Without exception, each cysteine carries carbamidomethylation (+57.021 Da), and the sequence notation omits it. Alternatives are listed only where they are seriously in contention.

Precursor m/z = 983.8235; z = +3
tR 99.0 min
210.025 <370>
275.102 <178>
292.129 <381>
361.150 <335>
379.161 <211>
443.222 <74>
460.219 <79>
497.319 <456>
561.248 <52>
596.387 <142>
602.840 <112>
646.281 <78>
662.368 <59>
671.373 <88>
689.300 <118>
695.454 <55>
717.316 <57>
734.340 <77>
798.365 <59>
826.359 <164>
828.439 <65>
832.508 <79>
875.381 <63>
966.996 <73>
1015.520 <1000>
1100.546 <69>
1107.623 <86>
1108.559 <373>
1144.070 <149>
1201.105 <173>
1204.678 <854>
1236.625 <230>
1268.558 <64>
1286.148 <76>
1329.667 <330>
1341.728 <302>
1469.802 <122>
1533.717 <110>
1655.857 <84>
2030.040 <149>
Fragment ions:
y4	497.32
y5	596.39
y6	695.45
y7	832.51
y10	1107.62
y11	1204.68
y11 2+	602.84
y12	1341.73
y12 2+	671.37
y13	1469.80
y14	1655.86
y14 2+	828.44
y16 2+	967.00
y17	2030.04
y17 2+	1015.52
y18 2+	1108.56
y19 2+	1144.07
y20 2+	1201.11
y21 2+	1236.63
y22 2+	1286.15
y23 2+	1329.67
b2	292.13
b3	379.16
b7	734.34
y12-H2O 2+	662.37
b2-NH3	275.10
b3-H2O	361.15
b4-H2O	460.22
b6-NH3	646.28
b7-NH3	717.32
internal-WPNY	561.25
internal-PNYWQ	689.30
internal-PNYWQH	826.36
Proposed peptides: {"YQSVANAWPNYWQHPSTSHVVPKPR": "confident"}
Matched intensity: 89%
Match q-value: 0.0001
Measured neutral mass: 2948.449 Da
Stretches of unproven order: Y1-Q2, N10-Y11, S16-S18, P22-R25

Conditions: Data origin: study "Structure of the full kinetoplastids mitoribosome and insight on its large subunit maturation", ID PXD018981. The study's record names Leishmania tarentolae and Trypanosoma cruzi cruzi. Protein digestion was performed with trypsin. The instrument in this experiment was Q Exactive.